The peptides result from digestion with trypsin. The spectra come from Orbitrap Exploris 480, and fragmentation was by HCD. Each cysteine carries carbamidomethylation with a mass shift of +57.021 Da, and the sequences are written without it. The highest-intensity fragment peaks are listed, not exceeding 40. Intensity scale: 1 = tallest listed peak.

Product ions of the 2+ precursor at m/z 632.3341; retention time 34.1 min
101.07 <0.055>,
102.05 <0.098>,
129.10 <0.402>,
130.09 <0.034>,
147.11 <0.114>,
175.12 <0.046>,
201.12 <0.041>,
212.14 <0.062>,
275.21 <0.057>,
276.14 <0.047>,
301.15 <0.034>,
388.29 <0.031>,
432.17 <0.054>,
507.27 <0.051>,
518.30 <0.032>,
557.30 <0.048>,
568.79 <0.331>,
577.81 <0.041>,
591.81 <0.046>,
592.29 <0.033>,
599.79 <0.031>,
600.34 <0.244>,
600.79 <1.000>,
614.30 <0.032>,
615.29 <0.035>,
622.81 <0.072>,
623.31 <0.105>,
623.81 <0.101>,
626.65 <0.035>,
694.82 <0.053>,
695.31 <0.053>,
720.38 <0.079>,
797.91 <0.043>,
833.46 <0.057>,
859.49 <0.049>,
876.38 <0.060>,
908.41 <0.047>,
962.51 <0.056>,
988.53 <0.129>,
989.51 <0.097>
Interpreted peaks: [(147.11, "y1+ +K"), (275.21, "y2+ +K"), (388.29, "y3+ +L"), (859.49, "y7+"), (988.53, "y8+ +E"), (276.14, "b2+ +M(+15.99)K"), (876.38, "b7+"), (129.10, "y1-H2O+"), (130.09, "y1-NH3+"), (212.14, "b2-CH4SO+"), (600.34, "parent-CH4SO++"), (102.05, "immonium E")]
Peptide call: M(+15.99)KEEDNILKK
How sure: moderate
Alternatives: M(+15.99)KEVENELKK (very weak)
Measured neutral mass: 1262.654 Da
Probably co-isolated: SSQEINVGM(+15.99)KR/2 at m/z 632.82, with y1+ 175.12, b4+ 432.17, y4+ 507.27, y6+ 720.38, y7+ 833.46, y8+ 962.51